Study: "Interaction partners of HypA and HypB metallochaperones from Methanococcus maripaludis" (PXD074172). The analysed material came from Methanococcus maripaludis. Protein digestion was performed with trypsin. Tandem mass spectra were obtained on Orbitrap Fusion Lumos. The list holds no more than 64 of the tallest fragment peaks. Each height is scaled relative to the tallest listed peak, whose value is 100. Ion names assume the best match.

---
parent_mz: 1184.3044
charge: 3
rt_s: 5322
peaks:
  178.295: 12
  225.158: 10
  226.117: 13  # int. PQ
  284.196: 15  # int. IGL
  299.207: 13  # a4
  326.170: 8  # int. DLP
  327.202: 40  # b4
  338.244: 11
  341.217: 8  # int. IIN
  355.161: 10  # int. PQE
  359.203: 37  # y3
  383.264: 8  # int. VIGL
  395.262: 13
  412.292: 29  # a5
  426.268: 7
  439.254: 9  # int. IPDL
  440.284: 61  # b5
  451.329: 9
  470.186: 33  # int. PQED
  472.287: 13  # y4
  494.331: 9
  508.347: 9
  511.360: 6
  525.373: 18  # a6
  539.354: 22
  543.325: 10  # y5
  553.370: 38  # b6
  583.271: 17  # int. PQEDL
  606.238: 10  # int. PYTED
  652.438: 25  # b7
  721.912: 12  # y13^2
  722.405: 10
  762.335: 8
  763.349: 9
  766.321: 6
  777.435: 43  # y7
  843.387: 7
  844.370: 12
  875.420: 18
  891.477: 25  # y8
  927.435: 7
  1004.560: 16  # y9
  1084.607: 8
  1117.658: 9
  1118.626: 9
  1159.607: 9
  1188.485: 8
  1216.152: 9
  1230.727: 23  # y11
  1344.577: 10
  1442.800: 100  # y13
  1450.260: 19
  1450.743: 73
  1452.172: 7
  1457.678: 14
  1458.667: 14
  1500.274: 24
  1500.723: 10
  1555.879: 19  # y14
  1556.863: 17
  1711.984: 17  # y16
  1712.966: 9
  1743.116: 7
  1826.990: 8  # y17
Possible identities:
  GVIGLIVPQEDLPYTEDGVIPDLIINPHAIPSR (confidence 99%)
Precursor mass error: -4.8 ppm | Bond coverage: 15 of 32 | Precursor neutral mass: 3549.891 Da | Order taken from the database: G1-G4, P8-E16, G18-V19, P21-D22, P27-H28, P31-R33